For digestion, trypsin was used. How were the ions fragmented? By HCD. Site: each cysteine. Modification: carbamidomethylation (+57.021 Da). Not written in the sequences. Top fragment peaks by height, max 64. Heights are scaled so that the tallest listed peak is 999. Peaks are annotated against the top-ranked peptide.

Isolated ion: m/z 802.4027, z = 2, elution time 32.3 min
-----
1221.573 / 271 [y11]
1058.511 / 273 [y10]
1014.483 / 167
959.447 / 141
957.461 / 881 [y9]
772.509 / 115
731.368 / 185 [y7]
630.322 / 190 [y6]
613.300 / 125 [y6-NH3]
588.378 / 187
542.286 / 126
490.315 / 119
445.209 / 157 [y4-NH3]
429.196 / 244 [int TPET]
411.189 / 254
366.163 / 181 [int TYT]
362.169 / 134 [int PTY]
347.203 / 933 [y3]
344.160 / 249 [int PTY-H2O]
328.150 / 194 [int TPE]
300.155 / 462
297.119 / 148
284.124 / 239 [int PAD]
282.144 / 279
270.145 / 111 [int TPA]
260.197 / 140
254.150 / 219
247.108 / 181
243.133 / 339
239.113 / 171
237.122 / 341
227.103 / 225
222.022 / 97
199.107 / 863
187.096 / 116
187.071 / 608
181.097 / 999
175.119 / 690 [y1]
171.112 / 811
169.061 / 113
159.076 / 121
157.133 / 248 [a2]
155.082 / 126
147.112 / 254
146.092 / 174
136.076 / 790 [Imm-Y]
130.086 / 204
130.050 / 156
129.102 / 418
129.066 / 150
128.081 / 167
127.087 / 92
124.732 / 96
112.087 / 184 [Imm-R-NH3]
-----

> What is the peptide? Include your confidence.
ALPTYTPETPADATR (almost certain, 99%)

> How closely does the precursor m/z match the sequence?
Against the calculated m/z of 802.4018, the error is +1.2 ppm.

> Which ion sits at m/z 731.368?
m/z 731.368 represents y7, namely the last 7 residues (TPADATR), charge 1+.

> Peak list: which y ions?
y1, y3, y6, y7, y9, y10 and y11.

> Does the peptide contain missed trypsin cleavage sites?
The peptide contains none.